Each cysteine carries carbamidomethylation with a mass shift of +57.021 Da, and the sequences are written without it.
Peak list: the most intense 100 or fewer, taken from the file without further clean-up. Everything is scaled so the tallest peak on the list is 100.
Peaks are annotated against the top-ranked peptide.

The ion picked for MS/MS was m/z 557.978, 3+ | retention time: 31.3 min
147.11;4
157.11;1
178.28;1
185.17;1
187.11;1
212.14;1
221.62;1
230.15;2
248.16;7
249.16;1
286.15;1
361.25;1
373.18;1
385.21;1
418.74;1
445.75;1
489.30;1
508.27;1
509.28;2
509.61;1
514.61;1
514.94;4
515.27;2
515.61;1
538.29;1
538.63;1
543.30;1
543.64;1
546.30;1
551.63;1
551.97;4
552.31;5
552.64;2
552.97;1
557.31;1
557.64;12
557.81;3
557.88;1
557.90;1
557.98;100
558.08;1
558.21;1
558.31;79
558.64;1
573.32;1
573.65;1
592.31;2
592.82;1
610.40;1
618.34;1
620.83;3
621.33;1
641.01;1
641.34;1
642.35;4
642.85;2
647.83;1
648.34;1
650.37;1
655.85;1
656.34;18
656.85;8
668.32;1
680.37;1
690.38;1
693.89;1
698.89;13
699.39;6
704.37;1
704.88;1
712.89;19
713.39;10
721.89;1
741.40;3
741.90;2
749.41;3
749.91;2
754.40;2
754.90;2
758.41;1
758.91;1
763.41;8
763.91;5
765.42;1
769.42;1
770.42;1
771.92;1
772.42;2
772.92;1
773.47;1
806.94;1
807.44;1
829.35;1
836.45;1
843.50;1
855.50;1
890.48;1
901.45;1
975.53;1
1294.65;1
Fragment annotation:
147.11	y1
248.16	y2
361.25	y3
489.30	y5
618.34	y6
765.42	y7
836.45	y8
650.37	y12++
693.89	y13++
758.41	y14++
286.15	b2
373.18	b3
680.37	b6
418.74	b7++
592.31	b10++
620.83	b11++
656.34	b12++
712.89	b13++
763.41	b14++
230.15	y2-H2O
975.53	y9-NH3
749.41	y14-H2O++
890.48	b8-NH3
445.75	b8-NH3++
1294.65	b12-NH3
647.83	b12-NH3++
704.37	b13-NH3++
754.40	b14-H2O++
551.97	precursor-H2O+++
557.98	precursor+++
249.16	y2 M+1
552.31	precursor-H2O+++ M+1
552.64	precursor-H2O+++ M+2
552.97	precursor-H2O+++ M+3
558.31	precursor+++ M+1
558.64	precursor+++ M+2
592.82	b10++ M+1
621.33	b11++ M+1
648.34	b12-NH3++ M+1
656.85	b12++ M+1
704.88	b13-NH3++ M+1
713.39	b13++ M+1
749.91	y14-H2O++ M+1
754.90	b14-H2O++ M+1
758.91	y14++ M+1
763.91	b14++ M+1
Best hit: RESPPIRAFEGAITK
Certainty: 99%
Close rivals: none
Modified residues: none | Intensity explained: 79%

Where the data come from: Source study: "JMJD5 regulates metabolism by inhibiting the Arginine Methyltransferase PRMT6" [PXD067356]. Organisms in this study: Homo sapiens and Mus musculus. Recorded for this sample: genotype: JMJD5 catalytically dead mutant. Proteins were proteolysed with trypsin. Acquisition: HCD on Orbitrap Fusion Lumos.